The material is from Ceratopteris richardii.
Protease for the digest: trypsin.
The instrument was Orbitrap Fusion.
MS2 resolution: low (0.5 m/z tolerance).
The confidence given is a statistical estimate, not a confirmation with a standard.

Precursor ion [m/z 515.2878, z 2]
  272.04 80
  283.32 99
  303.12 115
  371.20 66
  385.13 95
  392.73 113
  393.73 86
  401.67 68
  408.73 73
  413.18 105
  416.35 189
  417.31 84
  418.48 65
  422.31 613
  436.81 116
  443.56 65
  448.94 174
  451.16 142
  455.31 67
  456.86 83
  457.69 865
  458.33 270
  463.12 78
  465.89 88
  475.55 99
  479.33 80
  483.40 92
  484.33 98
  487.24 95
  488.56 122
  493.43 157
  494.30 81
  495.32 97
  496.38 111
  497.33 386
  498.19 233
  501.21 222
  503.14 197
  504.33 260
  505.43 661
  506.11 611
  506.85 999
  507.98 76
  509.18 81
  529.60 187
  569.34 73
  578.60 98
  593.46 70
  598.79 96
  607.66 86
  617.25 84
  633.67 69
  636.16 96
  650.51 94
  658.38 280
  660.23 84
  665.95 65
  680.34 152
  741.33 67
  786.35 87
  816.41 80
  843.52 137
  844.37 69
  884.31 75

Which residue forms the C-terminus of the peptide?
Arginine, written R.

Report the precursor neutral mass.
Applying (m/z − 1.00728) × 2 yields 1028.561 Da.

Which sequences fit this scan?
{"DAGQELLKR": 0.99}

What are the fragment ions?
- 303.12: y2
- 416.35: y3
- 658.38: y5
- 786.35: y6
- 843.52: y7
- 422.31: y7++
- 457.69: y8++
- 501.21: b5
- 506.11: precursor-H2O++
- 844.37: y7 M+1

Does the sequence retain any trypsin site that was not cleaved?
Count: 1. Location: after K8.

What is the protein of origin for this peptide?
Porphobilinogen deaminase, chloroplastic (KP509_01G124300, A0A8T2VH54), residues 372 to 380.

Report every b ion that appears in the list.
b5.

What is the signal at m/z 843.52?
m/z 843.52 is identified as y7, representing the last 7 residues (GQELLKR), charge 1+.